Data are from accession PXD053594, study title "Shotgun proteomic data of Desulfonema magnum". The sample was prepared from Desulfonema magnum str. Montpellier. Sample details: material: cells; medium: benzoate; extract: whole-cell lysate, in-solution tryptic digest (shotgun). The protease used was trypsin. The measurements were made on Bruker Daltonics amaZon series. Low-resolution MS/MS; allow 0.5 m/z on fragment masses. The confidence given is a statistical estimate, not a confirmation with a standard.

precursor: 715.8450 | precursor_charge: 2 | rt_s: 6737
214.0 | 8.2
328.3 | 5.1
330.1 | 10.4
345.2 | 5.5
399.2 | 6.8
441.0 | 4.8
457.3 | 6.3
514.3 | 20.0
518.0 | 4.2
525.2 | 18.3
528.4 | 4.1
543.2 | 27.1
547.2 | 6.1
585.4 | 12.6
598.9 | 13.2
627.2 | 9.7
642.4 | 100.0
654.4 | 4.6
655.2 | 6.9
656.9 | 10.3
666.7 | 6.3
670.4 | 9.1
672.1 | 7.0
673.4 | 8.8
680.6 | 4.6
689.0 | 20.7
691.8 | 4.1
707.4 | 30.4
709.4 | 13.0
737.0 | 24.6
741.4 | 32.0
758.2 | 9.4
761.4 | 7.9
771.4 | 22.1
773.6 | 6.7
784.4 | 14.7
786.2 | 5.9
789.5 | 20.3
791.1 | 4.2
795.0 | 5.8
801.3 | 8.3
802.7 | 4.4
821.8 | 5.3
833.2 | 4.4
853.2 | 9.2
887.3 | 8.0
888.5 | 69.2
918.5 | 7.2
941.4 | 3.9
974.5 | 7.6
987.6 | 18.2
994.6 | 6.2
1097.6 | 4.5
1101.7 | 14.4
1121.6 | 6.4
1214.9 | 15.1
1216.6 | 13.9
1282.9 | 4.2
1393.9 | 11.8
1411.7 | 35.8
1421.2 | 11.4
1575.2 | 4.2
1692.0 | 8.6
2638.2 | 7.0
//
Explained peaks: 457.3 -> y3 +FYK, 514.3 -> y4 +G, 585.4 -> y5 +A, 642.4 -> y6 +G, 741.4 -> y7 +V, 888.5 -> y8 +F, 987.6 -> y9 +V, 543.2 -> b5, 789.5 -> b7 +FV, 974.5 -> b10 +GAG, 1121.6 -> b11 +F, 525.2 -> b5-H2O, 673.4 -> b6-NH3, 771.4 -> b7-H2O, 761.4 -> a7
Sequences that fit:
  VNDDVFVGAGFYK: confident
Modified residues: none; Elemental formula: C67H95N15O20; Calculated mass: 1429.6878 Da; Error: -8.6 ppm; Intensity explained: 45%; Protein match: Double cache domain-containing protein (dnm_090360, A0A975BX67); Precursor neutral mass: 1429.675 Da; Stretches of unproven order: V1-D4, Y12-K13